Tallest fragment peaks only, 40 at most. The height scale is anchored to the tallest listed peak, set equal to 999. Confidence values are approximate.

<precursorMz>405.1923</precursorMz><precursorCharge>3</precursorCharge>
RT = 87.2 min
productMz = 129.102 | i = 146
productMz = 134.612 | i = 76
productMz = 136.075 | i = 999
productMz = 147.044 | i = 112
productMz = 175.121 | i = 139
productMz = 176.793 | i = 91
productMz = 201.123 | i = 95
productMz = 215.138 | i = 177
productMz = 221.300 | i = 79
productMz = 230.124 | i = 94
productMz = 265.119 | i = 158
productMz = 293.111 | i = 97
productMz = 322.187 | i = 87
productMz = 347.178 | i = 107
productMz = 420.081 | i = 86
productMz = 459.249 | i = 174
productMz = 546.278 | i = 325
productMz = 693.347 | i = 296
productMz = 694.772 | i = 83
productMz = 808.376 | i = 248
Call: YELDFSHFR 0.99
Molecular formula: C57H76N14O16
Precursor error: -1.1 ppm
Share of listed intensity explained: 74%
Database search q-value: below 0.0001
From protein: Toll-like receptor 2 (Tlr2, Q9QUN7)
Species: Mus musculus
Neutral mass: 1212.555 Da
Order taken from the database: Y1-E2
Assignments: {"136.075": "immonium Y", "546.278": "y4", "693.347": "y5", "808.376": "y6", "459.249": "y3", "265.119": "a2", "175.121": "y1", "347.178": "y5++", "293.111": "b2", "230.124": "y3++", "322.187": "y2"}

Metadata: Sample origin: Mus musculus. The proteins had been digested by trypsin. Acquisition: HCD on Orbitrap Exploris 480.